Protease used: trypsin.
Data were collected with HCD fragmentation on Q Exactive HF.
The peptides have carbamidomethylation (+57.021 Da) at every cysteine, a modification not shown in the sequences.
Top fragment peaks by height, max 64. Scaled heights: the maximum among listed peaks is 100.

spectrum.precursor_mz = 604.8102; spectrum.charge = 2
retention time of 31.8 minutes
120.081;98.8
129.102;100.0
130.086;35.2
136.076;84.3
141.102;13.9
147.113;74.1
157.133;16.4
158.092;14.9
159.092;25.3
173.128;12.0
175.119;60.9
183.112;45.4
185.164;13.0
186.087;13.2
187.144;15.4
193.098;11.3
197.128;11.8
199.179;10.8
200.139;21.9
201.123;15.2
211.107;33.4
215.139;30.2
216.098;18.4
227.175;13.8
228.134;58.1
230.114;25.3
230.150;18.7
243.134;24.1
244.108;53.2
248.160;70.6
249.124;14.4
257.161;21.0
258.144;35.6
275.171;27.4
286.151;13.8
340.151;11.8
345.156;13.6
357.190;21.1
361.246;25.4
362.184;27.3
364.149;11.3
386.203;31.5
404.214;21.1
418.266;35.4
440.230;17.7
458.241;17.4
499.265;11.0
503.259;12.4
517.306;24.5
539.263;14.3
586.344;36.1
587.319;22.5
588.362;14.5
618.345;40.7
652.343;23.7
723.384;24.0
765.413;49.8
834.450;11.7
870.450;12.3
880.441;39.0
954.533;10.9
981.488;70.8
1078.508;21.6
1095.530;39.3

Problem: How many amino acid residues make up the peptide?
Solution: A total of 10 residues.

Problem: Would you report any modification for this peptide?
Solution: No, none to report.

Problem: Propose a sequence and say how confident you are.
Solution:
- INTDFTLEQK (0.99)

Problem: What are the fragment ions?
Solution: y1 +K at 147.113; y2 +Q at 275.171; y3 +E at 404.214; y5 +TL at 618.345; y6 +F at 765.413; y7 +D at 880.441; y8 +T at 981.488; y9 +N at 1095.530; b2 +IN at 228.134; y1-H2O at 129.102; y1-NH3 at 130.086; y2-H2O at 257.161; y2-NH3 at 258.144; y3-H2O at 386.203; y9-NH3 at 1078.508; y9-H2O++ at 539.263; b2-NH3 at 211.107; a2 at 200.139; int TDF at 364.149; Imm-F at 120.081

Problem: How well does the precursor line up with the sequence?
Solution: The error is -2.2 ppm relative to the theoretical m/z of 604.8115.

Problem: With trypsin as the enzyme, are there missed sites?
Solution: Zero.

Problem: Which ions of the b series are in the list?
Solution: b2.